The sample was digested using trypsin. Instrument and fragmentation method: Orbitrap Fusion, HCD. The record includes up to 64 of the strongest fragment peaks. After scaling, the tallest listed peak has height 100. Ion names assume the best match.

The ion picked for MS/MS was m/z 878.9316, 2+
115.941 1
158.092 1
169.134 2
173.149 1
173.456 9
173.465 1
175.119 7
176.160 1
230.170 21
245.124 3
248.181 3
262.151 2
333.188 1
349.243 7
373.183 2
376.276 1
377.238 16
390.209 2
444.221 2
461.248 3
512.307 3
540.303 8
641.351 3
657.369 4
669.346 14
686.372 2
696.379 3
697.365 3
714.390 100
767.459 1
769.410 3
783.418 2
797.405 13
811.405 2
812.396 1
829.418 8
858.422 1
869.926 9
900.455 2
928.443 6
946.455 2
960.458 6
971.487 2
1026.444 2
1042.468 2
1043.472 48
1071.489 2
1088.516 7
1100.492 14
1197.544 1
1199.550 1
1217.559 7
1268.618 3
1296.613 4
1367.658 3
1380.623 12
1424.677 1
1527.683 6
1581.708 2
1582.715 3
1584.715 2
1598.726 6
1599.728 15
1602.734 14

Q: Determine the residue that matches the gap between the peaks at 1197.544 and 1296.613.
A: Taking the difference yields 99.069, in agreement with valine (V), residue mass 99.068.

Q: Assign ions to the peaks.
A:
158.092 → y1-NH3
175.119 → y1
230.170 → whole tag
245.124 → y2-NH3
262.151 → y2
333.188 → y3
349.243 → a1
373.183 → y4-NH3
377.238 → b1
390.209 → y4
444.221 → y5-NH3
461.248 → y5
512.307 → a2
540.303 → b2
641.351 → a3
657.369 → y7
669.346 → b3
696.379 → y8-H2O
697.365 → y8-NH3
714.390 → y8
769.410 → a4
797.405 → b4
811.405 → y9-H2O
812.396 → y9-NH3
829.418 → y9
869.926 → p-H2O++
900.455 → a5
928.443 → b5
960.458 → y10
1026.444 → b6-NH3
1043.472 → b6
1071.489 → y11-NH3
1088.516 → y11
1100.492 → b7
1197.544 → b8
1199.550 → y12-H2O
1217.559 → y12
1268.618 → a9
1296.613 → b9
1367.658 → b10
1380.623 → y13
1424.677 → b11

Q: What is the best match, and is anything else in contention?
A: [TMT6plex]-FYEQMN[Deamidated]GPVAGASR
Confidence: 0.99

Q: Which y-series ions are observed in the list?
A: y1, y2, y3, y4, y5, y7, y8, y9, y10, y11, y12 and y13.

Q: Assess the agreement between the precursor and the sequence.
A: Calculated m/z: 878.9299; error: +1.9 ppm.

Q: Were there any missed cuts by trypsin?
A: No.